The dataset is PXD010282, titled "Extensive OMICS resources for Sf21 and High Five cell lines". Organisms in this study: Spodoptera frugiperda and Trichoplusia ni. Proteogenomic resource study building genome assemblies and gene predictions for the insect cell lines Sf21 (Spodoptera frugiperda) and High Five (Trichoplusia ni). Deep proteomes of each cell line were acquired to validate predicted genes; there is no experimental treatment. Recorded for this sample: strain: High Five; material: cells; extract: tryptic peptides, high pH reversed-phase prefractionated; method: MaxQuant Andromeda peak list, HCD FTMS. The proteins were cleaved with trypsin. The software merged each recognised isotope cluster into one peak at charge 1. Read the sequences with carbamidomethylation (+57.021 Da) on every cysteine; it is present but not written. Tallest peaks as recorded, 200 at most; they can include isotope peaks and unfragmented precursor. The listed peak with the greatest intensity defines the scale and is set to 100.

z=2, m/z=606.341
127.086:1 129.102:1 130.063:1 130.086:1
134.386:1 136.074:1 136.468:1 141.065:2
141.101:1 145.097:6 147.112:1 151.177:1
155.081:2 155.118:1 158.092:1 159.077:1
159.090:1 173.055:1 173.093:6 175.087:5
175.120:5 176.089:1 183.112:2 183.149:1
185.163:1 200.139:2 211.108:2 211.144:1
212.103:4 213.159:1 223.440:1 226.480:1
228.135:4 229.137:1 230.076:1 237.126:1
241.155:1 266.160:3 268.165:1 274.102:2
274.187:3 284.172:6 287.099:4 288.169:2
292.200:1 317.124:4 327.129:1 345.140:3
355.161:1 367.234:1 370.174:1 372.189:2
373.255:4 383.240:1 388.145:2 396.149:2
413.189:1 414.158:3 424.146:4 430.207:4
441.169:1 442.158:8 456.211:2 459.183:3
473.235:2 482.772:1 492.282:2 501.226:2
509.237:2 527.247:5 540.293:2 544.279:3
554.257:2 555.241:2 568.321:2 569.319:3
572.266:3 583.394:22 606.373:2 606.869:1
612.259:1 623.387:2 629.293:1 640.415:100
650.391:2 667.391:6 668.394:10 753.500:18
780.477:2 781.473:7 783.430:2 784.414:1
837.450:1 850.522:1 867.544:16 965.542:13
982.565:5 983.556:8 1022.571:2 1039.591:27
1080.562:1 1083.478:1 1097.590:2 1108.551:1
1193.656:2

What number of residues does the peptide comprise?
Residues: 12.

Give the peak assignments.
175.120 y1, 274.187 y2, 373.255 y3, 583.394 y5, 640.415 y6, 753.500 y7, 867.544 y8, 982.565 y9, 1039.591 y10, 173.093 b2, 345.140 b4, 459.183 b5, 572.266 b6, 629.293 b7, 158.092 y1-NH3, 623.387 y6-NH3, 850.522 y8-NH3, 965.542 y9-NH3, 1022.571 y10-NH3, 155.081 b2-H2O, 212.103 b3-H2O, 327.129 b4-H2O, 441.169 b5-H2O, 442.158 b5-NH3, 554.257 b6-H2O, 555.241 b6-NH3, 612.259 b7-NH3, 145.097 a2, 141.065 internal TG-H2O, 159.077 internal TG, 173.055 internal GD, 183.149 internal PI-CO, 185.163 internal IV-CO, 200.139 internal NI-CO, 211.144 internal PI, 213.159 internal IV, 228.135 internal NI, 230.076 internal DN, 268.165 internal IGP, 274.102 internal TGD, 287.099 internal GDN, 367.234 internal GPIV, 388.145 internal TGDN, 229.137 internal NI M+1

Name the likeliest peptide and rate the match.
ATGDNIGPIVVR (confidence 0.99)

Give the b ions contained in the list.
b2, b4, b5, b6 and b7.

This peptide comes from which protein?
CDGSH iron-sulfur domain-containing protein 2 homologue (LOC113500730, A0A7E5W9P6, Trichoplusia ni), residues 116 to 127.